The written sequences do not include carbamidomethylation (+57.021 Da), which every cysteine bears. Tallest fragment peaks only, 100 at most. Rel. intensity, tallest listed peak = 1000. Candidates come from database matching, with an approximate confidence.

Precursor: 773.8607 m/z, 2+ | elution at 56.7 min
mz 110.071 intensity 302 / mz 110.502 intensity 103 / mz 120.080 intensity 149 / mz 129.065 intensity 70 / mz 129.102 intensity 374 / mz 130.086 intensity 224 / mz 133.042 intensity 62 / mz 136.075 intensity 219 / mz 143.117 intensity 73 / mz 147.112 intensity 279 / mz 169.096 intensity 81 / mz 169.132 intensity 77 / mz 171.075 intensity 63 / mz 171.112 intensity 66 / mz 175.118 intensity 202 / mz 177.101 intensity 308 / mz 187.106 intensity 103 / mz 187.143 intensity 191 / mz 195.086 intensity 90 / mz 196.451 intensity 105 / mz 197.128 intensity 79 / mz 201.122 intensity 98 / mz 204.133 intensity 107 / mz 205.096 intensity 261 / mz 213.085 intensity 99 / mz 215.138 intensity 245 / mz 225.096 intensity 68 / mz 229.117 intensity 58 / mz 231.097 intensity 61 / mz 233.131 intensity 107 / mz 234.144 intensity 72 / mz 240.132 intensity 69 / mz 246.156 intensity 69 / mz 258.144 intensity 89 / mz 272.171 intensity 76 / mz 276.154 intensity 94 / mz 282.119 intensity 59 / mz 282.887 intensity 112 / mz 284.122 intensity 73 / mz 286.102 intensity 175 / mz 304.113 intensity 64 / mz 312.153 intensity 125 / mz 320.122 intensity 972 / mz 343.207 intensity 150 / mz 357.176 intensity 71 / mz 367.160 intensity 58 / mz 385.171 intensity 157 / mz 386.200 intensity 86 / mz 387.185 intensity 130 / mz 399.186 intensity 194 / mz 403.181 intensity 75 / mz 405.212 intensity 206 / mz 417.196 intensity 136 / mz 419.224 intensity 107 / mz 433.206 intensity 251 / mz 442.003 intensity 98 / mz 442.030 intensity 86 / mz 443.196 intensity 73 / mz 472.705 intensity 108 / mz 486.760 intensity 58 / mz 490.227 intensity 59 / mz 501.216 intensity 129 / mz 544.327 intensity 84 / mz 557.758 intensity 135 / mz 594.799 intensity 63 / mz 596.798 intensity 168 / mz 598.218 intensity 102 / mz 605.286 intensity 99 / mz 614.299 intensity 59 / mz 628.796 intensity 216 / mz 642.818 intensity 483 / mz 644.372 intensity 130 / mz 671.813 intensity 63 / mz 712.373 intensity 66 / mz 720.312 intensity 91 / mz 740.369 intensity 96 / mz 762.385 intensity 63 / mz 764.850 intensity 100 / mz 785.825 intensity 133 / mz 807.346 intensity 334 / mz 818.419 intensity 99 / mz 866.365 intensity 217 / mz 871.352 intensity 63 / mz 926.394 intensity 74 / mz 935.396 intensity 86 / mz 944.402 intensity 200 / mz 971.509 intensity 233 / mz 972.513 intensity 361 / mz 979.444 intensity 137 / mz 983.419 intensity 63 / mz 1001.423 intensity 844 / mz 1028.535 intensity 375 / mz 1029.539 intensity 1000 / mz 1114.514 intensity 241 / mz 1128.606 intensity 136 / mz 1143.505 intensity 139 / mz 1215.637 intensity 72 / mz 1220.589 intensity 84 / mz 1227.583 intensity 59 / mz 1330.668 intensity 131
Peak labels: 320.122 -> b3, 1001.423 -> y9, 129.102 -> y1-H2O, 807.346 -> y7, 177.101 -> a2, 110.071 -> imm(H), 147.112 -> y1, 205.096 -> b2, 433.206 -> b4, 1114.514 -> y10, 130.086 -> y1-NH3, 405.212 -> a4, 944.402 -> y8, 120.080 -> imm(F), 1143.505 -> b11, 557.758 -> y10(2+), 387.185 -> y3-NH3, 501.216 -> y9(2+), 472.705 -> y8(2+), 764.850 -> p-H2O(2+), 740.369 -> b7, 276.154 -> y2, 720.312 -> y6, 258.144 -> y2-H2O, 386.200 -> y3-H2O, 926.394 -> y8-H2O, 712.373 -> a7, 671.813 -> y12(2+), 983.419 -> y9-H2O, 282.119 -> int GHS, 1227.583 -> y11, 614.299 -> y11(2+)
Peptide: GFDLIGHSNSDQEK
P(correct): 0.99
PTMs: none
Chemical formula: C65H99N19O25
Theoretical neutral mass: 1545.7059 Da
Error: +0.6 ppm
Bond coverage: 10 of 13
Organism: Sparus aurata
Precursor neutral mass: 1545.707 Da
Order not fixed by the main ion series: G1-F2, N9-D11
Another precursor seems to contribute: ITDSVGPTETSIAPR [z=2] - 175.118 -> y1, 215.138 -> b2, 272.171 -> y2, 343.207 -> y3, 417.196 -> b4, 644.372 -> y6, 971.509 -> y9, 1028.535 -> y10

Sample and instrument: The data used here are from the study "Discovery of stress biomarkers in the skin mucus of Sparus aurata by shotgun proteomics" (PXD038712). Sample species: Sparus aurata. Conditions of this sample: material: skin mucus; treatment: repeated net-handling. Peptides were generated by digestion with trypsin. The peptides were measured on Q Exactive.